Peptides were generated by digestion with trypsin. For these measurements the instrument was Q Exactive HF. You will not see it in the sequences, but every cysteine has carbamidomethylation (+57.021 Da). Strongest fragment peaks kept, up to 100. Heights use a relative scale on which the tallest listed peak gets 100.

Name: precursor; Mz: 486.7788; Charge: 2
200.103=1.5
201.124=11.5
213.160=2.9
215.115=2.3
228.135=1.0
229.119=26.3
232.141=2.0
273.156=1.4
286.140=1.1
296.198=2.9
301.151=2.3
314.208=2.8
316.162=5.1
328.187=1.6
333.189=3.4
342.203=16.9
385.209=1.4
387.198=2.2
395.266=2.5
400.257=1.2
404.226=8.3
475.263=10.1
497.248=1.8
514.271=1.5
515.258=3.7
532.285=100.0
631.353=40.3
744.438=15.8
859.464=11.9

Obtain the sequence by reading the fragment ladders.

Since the precursor at m/z 486.7788 has charge 2+, its neutral mass is 971.543 Da.

Start at 19.018 (water plus a proton) and follow the y series from the C-terminus:
y2 232.141: +213.123 = a gap that fits G + R, or N + V (order open)
y3 333.189: +101.048 = T
y4 404.226: +71.037 = A
y5 475.263: +71.037 = A
y6 532.285: +57.022 = G
y7 631.353: +99.068 = V
y8 744.438: +113.085 = L/I
y9 859.464: +115.026 = D
Interval from the last y ion to the full peptide (MH+): 113.09 = L/I

From a start of one proton (1.007), the b ions read from the N-terminal end:
b2 229.119: +228.112 = a gap that fits D + L/I, or E + V, or M + P (order open)
b3 342.203: +113.084 = L/I

Reading, N- to C-terminus: LDLVGAAT[213.123] (unresolved stretches are given as masses). L is written for L/I.

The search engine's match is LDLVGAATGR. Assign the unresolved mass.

GR accounts for the 213.123 gap (calc. 213.123).
Peptide mass: 971.540 Da (calculated).

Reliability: secure, 99%
Ions assigned: y_2 +GR = 232.141, y_3 +T = 333.189, y_4 +A = 404.226, y_5 +A = 475.263, y_6 +G = 532.285, y_7 +V = 631.353, y_8 +L = 744.438, y_9 +D = 859.464, b_2 +LD = 229.119, b_3 +L = 342.203, y_2-NH3 = 215.115, y_3-NH3 = 316.162, y_4-NH3 = 387.198, y_6-H2O = 514.271, y_6-NH3 = 515.258, a_2 = 201.124, a_3 = 314.208, int. GAA = 200.103, int. LV = 213.160, int. VGA = 228.135, int. GAAT = 301.151, int. DLV = 328.187, int. DLVG = 385.209